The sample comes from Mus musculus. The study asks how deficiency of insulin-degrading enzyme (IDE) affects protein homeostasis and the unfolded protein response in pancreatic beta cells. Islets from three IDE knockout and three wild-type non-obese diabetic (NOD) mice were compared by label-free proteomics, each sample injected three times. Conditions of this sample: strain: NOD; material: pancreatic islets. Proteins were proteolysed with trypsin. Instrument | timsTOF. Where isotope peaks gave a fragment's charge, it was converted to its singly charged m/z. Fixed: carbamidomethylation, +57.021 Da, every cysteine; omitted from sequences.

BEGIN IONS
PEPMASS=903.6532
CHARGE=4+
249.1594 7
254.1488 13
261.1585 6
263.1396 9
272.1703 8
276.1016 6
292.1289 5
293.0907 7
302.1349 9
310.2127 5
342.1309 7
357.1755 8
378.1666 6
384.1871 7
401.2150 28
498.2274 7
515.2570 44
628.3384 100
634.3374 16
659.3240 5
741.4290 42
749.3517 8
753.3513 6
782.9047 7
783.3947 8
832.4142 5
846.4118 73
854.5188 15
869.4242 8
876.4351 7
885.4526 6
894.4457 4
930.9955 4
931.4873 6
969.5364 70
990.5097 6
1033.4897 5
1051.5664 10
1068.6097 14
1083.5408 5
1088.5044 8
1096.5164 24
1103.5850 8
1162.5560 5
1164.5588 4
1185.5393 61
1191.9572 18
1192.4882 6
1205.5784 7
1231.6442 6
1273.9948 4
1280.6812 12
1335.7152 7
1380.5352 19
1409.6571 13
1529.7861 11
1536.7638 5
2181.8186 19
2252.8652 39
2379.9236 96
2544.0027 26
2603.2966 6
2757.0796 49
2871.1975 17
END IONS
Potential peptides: {"YDDSQ[+0.9840]DHFCELDDERSPAAQYVDLLLNPER": "35%", "YDDSQDHFCELDDERSPAAQ[+0.9840]YVDLLLNPER": "20%", "YDDSQDHFCELDDERSPAAQYVDLLLNPER selected as M+1": "15%", "YDDSQDHFCELDDER[+0.9840]SPAAQYVDLLLNPER": "5%"}
Identified fragments, taking the likeliest candidate: 263.1396 (int. YV); 292.1289 (int. QY); 378.1666 (int. YVD); 384.1871 (y3-17); 401.2150 (y3); 498.2274 (y4-17); 515.2570 (y4); 628.3384 (y5); 741.4290 (y6); 854.5188 (y7); 969.5364 (y8); 1051.5664 (y9-17); 1068.6097 (y9); 1231.6442 (y10); 2181.8186 (b18); 2252.8652 (b19); 2544.0027 (b21); 2871.1975 (b24)